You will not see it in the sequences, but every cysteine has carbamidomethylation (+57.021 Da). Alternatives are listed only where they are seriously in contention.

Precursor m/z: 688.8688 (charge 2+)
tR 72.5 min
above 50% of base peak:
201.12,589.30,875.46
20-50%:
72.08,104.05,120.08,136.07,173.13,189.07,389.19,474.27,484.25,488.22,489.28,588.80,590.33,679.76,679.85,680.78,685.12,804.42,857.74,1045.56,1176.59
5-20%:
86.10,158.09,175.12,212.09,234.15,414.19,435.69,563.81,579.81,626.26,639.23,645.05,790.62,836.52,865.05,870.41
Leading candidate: SIMGLADVTGGSIR (0.99)
Mods: none | Explained intensity: 58% | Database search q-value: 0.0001 | Taxon: Haloferax mediterranei | Observed mass: 1375.723 Da | Order not shown by the fragments: S1-I2, D7-V8, G10-I13
Labelled peaks: imm(V) 72.08; imm(L/I) 86.10; imm(M) 104.05; a2 173.13; y1 175.12; internal MG 189.07; b2 201.12; b4 389.19; b5-H2O 484.25; y5 489.28; y12-H2O^2+ 579.81; y12^2+ 588.80; y6 590.33; parent-H2O^2+ 679.85; y8 804.42; y9 875.46; y11 1045.56; y12 1176.59

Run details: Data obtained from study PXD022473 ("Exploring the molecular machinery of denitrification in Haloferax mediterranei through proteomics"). Sample origin: Haloferax mediterranei ATCC 33500. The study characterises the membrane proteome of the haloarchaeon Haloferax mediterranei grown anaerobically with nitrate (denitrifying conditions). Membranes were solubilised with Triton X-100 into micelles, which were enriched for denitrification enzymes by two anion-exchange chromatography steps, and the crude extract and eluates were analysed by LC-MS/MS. Membrane pellet solubilised with Triton X-100, enriched by DEAE-Sepharose then Q-Sepharose; TCA precipitation, reduction, alkylation, trypsin in-solution digestion, C18 desalting; Agilent 1290 LC with AdvanceBio peptide mapping column, 6550 QTOF, positive ESI, Auto MS/MS top 20. The enzyme used for digestion was trypsin. The experiment used CID for fragmentation.